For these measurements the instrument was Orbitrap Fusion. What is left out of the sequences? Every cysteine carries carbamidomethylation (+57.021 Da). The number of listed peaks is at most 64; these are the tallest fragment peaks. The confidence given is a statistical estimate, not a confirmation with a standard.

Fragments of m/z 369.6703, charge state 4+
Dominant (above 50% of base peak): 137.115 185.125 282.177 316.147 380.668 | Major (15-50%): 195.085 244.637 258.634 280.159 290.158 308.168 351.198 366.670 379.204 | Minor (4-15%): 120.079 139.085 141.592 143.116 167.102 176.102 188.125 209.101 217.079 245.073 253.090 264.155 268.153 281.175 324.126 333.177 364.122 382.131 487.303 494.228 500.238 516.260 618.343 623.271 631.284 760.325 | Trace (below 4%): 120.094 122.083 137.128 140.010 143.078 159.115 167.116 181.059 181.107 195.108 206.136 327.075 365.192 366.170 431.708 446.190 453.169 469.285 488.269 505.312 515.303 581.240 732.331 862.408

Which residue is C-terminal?
Arginine, i.e. R.

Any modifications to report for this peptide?
Modified: yes (a heavy SILAC label on K9, phosphorylation on S10 and a heavy SILAC label on R12).

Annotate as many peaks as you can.
mz,ion
185.125,y1
282.177,y2
141.592,y2++
195.085,b2
308.168,b3
379.204,b4
516.260,b5
258.634,b5++
631.284,b6
316.147,b6++
760.325,b7
380.668,b7++
446.190,b8++
167.116,y1-H2O
351.198,y3-H3PO4
176.102,y3-H3PO4++
487.303,y4-H3PO4
618.343,y5-H3PO4
862.408,y7-H3PO4
431.708,y7-H3PO4++
500.238,y8-H3PO4++
290.158,b3-H2O
488.269,a5
732.331,a7
181.107,internal AH-CO
209.101,internal AH
217.079,internal DE-CO
245.073,internal DE
253.090,internal HD
268.153,internal MK[Label:13C(6)15N(2)]
324.126,internal AHD
364.122,internal HDE-H2O
382.131,internal HDE
453.169,internal AHDE

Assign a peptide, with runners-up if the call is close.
{"HGLAHDEMK[Label:13C(6)15N(2)]S[Phospho]PR[Label:13C(6)15N(4)]": 0.99}

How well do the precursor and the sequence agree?
The error is +0.9 ppm, given a calculated m/z of 369.6700.

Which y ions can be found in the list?
y1 and y2.

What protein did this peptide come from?
Thyroid hormone receptor-associated protein 3 (THRAP3, Q9Y2W1), residues 689 to 700.